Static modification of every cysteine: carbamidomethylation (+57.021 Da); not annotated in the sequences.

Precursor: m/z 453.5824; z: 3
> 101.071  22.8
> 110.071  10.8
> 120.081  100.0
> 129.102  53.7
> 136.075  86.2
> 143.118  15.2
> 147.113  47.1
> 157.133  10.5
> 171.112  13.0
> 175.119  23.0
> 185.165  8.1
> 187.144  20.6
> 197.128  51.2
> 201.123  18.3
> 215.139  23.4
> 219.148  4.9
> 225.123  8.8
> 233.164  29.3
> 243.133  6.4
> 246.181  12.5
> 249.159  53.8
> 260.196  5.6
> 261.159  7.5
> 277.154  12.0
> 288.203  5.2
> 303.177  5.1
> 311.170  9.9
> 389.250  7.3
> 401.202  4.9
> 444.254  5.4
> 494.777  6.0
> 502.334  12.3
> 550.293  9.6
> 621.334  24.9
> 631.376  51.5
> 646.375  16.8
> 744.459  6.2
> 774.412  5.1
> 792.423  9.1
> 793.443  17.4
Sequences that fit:
1. ELQTLDHYLVK | confident, 99%
Mods: none | Molecular formula: C62H99N15O19 | Calculated monoisotopic mass: 1357.7242 Da | Error: +0.9 ppm | Explained intensity: 35% | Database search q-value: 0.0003 | Precursor neutral mass: 1357.725 Da | Order not shown by the fragments: E1-L2, D6-L9
Explained peaks: {"immonium Q": 101.07, "immonium H": 110.07, "y1-H2O": 129.10, "immonium Y": 136.08, "y1": 147.11, "a2": 215.14, "b2-H2O": 225.12, "b2": 243.13, "y2": 246.18, "y7²⁺": 444.25, "y8²⁺": 494.78, "y9-NH3²⁺": 550.29, "y6": 774.41}

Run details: Enzyme used for proteolysis: trypsin. Acquisition instrument: Q Exactive HF.